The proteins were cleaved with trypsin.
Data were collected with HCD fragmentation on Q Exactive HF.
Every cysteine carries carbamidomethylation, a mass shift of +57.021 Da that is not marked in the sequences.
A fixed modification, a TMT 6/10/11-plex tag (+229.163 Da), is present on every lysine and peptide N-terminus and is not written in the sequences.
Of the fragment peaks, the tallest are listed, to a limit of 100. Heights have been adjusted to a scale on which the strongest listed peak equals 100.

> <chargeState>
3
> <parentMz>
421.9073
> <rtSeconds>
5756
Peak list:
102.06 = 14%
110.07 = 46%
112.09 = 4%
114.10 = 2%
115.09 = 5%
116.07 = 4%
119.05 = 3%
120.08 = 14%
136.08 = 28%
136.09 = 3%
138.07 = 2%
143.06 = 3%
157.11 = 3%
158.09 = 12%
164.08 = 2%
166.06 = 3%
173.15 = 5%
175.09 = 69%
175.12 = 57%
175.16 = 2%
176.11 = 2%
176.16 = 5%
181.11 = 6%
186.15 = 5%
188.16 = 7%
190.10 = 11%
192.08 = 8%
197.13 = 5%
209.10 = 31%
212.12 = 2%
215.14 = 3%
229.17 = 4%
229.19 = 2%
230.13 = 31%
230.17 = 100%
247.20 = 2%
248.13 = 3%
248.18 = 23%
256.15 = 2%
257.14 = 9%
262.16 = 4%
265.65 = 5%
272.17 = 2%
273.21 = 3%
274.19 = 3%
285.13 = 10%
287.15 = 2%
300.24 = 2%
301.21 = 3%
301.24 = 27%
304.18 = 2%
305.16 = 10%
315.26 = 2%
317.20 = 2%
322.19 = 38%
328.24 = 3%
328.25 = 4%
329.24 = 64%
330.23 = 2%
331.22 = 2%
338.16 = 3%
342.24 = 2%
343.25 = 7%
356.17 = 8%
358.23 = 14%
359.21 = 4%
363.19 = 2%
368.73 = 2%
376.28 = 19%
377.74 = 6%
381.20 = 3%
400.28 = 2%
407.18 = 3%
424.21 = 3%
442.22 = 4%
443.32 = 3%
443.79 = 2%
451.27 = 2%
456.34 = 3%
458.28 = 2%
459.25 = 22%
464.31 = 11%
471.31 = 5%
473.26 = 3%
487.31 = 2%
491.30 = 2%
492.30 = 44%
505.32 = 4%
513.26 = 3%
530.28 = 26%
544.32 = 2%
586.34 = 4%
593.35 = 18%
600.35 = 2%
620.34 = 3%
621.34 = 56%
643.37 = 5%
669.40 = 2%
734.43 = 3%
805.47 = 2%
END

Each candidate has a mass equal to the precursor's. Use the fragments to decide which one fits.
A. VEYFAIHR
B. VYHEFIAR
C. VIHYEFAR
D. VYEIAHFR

Selected: D, VYEIAHFR. Tally of matched b and y ions: 6 for A, 3 for B, 2 for C and 12 for D.

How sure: 99%
Fragment annotation: 230.17 intact tag | 329.24 b1 | 175.12 y1 | 621.34 b3 | 110.07 imm(H) | 492.30 b2 | 322.19 y2 | 209.10 internal AH | 230.13 y3++ | 136.08 imm(Y) | 301.24 a1 | 530.28 y4 | 459.25 y3 | 593.35 a3 | 102.06 imm(E) | 120.08 imm(F) | 158.09 y1-NH3 | 464.31 a2 | 285.13 internal HF | 305.16 y2-NH3 | 257.14 internal HF-CO | 356.17 internal AHF | 181.11 internal AH-CO | 643.37 y5 | 265.65 y4++ | 442.22 y3-NH3 | 112.09 imm(R-NH3) | 157.11 y1-H2O | 513.26 y4-NH3 | 734.43 b4 | 304.18 y2-H2O | 805.47 b5